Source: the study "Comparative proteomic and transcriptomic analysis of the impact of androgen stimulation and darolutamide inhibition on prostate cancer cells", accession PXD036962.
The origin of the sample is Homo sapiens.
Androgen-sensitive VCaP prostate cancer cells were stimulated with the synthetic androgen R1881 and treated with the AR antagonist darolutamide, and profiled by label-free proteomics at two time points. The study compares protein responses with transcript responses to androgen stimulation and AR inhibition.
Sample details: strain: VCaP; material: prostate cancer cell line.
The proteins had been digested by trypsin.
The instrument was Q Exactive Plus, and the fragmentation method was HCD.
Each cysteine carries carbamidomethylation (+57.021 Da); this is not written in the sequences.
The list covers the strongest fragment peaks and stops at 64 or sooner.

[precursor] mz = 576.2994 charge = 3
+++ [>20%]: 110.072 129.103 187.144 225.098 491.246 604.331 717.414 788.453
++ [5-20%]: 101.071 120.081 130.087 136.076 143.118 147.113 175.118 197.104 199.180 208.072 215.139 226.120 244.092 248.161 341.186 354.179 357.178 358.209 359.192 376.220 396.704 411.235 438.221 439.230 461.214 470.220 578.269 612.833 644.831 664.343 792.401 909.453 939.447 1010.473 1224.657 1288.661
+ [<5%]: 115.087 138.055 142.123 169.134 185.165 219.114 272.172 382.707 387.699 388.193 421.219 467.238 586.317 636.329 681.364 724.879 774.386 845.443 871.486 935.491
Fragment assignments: 147.113: y1, 248.161: y2, 376.220: y3, 491.246: y4, 604.331: y5, 717.414: y6, 788.453: y7, 935.491: y8, 1288.661: y11, 644.831: y11 2+, 215.139: b2, 439.230: b4, 664.343: b6, 792.401: b7, 396.704: b7 2+, 470.220: b8 2+, 1010.473: b9, 129.103: y1-H2O, 130.087: y1-NH3, 358.209: y3-H2O, 359.192: y3-NH3, 586.317: y5-H2O, 871.486: y8-CH4SO, 1224.657: y11-CH4SO, 612.833: y11-CH4SO 2+, 421.219: b4-H2O, 774.386: b7-H2O, 387.699: b7-H2O 2+, 388.193: b7-NH3 2+, 461.214: b8-H2O 2+, 187.144: a2, 411.235: a4, 197.104: int SH-CO, 225.098: int SH, 226.120: int PQ, 244.092: int DQ, 354.179: int PQQ, 357.178: int LDQ, 101.071: Imm-Q, 110.072: Imm-H
Match: TLSHPQQM(+15.99)ALLDQTK (99%)
Molecular formula: C73H123N21O25S | Theoretical neutral mass: 1725.8720 Da | Mass error: +2.5 ppm | Backbone bonds with an ion: 11 of 14 | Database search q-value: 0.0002 | Order not fixed by the main ion series: T1-L2, S3-H4, P5-Q6